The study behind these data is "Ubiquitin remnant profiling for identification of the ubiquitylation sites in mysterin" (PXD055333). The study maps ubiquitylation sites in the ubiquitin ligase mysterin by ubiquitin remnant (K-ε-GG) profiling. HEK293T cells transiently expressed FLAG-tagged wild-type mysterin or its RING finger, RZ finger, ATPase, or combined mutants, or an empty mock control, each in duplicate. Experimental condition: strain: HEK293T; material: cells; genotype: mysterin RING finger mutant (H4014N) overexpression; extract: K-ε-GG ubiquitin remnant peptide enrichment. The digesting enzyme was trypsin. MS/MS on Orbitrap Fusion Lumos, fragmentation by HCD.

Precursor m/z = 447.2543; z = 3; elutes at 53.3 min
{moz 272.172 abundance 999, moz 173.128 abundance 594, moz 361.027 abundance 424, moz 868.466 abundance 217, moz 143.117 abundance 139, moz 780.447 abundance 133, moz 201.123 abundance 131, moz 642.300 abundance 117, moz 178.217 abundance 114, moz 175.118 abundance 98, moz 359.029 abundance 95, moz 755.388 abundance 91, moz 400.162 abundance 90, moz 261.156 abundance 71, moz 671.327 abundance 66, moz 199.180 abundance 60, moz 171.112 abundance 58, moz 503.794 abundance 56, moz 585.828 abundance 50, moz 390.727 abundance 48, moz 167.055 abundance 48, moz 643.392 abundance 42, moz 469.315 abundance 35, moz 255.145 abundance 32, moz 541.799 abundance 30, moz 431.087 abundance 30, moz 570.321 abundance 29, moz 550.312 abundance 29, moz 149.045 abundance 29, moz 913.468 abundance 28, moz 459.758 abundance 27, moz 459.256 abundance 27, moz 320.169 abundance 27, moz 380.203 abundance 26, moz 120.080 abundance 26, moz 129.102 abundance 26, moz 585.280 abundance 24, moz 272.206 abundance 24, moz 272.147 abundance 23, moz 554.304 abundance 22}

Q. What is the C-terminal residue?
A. The residue is arginine (R).

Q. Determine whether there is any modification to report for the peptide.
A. Yes. Mods: a diglycine remnant of ubiquitin on K5.

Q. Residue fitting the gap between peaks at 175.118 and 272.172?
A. Peak-to-peak difference 97.054; matches proline (P), residue mass 97.053.

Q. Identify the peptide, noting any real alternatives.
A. SLLIK[+114.0429]HFDPR
Assignment confidence: confident

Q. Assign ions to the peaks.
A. y1 = 175.118 | y2 = 272.172 | y5 = 671.327 | y6 = 913.468 | y8++ = 570.321 | b2 = 201.123 | y2-NH3 = 255.145 | a2 = 173.128 | int. K[+114.0429]H = 380.203 | int. HFD = 400.162 | int. LIK[+114.0429] = 469.315 | int. K[+114.0429]HFD = 642.300 | immonium F = 120.080

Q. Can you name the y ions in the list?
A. y1, y2, y5, y6 and y8.

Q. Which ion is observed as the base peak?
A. The ion y2 gives the peak at m/z 272.172; it corresponds to the last 2 residues (PR), charge 1+.

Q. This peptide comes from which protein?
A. Negative elongation factor C/D (NELFCD, Q8IXH7), residues 121 to 130.

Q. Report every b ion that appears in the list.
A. b2.